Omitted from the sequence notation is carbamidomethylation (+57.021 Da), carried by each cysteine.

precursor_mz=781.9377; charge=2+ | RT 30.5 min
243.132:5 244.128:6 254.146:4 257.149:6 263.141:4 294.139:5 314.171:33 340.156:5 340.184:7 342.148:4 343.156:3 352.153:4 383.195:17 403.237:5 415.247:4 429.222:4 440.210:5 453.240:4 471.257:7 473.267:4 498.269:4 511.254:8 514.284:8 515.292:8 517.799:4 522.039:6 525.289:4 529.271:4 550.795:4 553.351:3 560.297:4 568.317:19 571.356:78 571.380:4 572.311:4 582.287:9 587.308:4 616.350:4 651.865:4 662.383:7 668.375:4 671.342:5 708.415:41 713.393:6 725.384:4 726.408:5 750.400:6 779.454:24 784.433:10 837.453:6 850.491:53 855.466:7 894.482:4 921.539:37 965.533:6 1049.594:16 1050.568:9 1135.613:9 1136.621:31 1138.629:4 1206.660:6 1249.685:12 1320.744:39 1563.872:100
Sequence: LEALSQAAAHPVLSR 0.99
PTMs: none | Molecular formula: C68H115N21O21 | Calculated mass: 1561.8576 Da | Precursor mass error: +2.1 ppm | Backbone bonds with an ion: 10 of 14 | Organism: Caulobacter vibrioides | Stretches of unproven order: P11-R15
Interpreted peaks:
mz,ion
571.36,y5
850.49,y8
708.42,y6
1320.74,y13
921.54,y9
314.17,b3
1136.62,y11
779.45,y7
1049.59,y10
1249.69,y12
784.43,b8
514.28,b5
855.47,b9
837.45,b9-H2O
713.39,b7
243.13,b2
616.35,y12-H2O²⁺
560.30,y11-NH3²⁺
725.38,y14²⁺
525.29,y10²⁺
651.87,y13-H2O²⁺
553.35,y5-H2O

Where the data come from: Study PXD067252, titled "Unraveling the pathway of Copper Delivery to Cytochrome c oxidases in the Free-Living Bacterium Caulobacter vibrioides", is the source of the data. Biological source: Caulobacter vibrioides NA1000. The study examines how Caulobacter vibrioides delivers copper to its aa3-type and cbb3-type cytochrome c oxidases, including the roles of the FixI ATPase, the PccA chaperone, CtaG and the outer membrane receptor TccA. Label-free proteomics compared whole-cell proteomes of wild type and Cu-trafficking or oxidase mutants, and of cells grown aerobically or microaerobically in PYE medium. The sample: strain: NA1000; material: whole cells. Proteins were proteolysed with trypsin. Source instrument: timsTOF Pro.